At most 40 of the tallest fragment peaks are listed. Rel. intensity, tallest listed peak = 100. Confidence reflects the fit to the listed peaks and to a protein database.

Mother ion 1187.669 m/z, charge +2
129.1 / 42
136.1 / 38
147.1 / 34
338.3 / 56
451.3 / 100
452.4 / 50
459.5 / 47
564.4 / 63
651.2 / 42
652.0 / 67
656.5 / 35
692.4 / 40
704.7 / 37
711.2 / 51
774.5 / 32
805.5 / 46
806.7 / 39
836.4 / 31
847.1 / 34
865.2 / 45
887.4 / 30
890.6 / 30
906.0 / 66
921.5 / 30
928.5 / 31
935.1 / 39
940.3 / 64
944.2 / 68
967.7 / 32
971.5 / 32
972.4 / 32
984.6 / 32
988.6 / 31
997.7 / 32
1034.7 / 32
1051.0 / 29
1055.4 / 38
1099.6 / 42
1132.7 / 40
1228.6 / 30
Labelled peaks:
ion	m/z
y1-H2O	129.1
y1	147.1
b3	338.3
b4	451.3
y4	459.5
b5	564.4
b6	692.4
b7	805.5
y15 2+	906.0
y8	971.5
y9	1099.6
y10	1228.6
Shortlist:
  (pyro)-QILLLQLDLIEQQQQQLQAK (prob. 0.99)
Formula: C106H180N28O33 | Share of listed intensity explained: 35% | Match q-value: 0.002 | Protein: Male-specific lethal 1 homolog (MSL1, Q68DK7) | Residues: 224-243 | Observed mass: 2373.323 Da

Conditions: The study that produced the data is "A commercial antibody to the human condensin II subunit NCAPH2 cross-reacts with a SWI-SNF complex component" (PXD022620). The material is from Homo sapiens. The sample: extract: on-bead tryptic digest of immunoprecipitate; method: Orbitrap Fusion. Protein digestion was performed with trypsin. Precursor fragmentation: HCD. Fragment tolerance: 0.5 m/z.